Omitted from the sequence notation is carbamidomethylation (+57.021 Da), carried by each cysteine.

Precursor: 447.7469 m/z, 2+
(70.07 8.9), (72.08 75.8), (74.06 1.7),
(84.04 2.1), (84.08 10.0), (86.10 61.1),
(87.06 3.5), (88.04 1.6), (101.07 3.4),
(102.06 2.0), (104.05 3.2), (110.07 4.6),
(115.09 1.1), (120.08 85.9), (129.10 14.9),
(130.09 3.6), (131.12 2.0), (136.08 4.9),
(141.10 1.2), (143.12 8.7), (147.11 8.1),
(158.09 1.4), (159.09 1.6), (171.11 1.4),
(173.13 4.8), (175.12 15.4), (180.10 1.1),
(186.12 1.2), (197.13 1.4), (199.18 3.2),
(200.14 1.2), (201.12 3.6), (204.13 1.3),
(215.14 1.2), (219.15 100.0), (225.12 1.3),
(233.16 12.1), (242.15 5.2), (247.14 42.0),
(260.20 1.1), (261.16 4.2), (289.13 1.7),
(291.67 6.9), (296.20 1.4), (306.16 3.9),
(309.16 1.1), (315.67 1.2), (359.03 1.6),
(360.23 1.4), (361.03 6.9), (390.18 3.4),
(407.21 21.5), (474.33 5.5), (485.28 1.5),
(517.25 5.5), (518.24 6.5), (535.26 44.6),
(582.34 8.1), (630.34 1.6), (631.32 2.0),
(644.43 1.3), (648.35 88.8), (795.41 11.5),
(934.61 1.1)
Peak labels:
y1 175.12
y2 306.16
y3 407.21
y4 535.26
y5 648.35
y6 795.41
b2 247.14
b3 360.23
y1-NH3 158.09
y2-NH3 289.13
y3-NH3 390.18
y4-H2O 517.25
y4-NH3 518.24
y5-H2O 630.34
y5-NH3 631.32
y5-H2O++ 315.67
a2 219.15
internal FL-CO 233.16
internal LQ 242.15
internal FL 261.16
imm V 72.08
imm T 74.06
imm Q-NH3 84.04
imm L/I 86.10
imm Q 101.07
imm M 104.05
imm F 120.08
Hits: {"VFLQTMR": "99%"}
Modifications: none
Theoretical neutral mass: 893.4793 Da
Mass error: -0.1 ppm
Matched intensity: 82%
Bonds covered: 6 of 6
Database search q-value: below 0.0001
Measured neutral mass: 893.479 Da
Residues the ladder does not order: none

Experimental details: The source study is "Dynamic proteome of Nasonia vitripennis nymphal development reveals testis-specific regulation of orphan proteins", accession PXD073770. The sample was obtained from Nasonia vitripennis. Protease used: trypsin. The measurements were made on Q Exactive HF.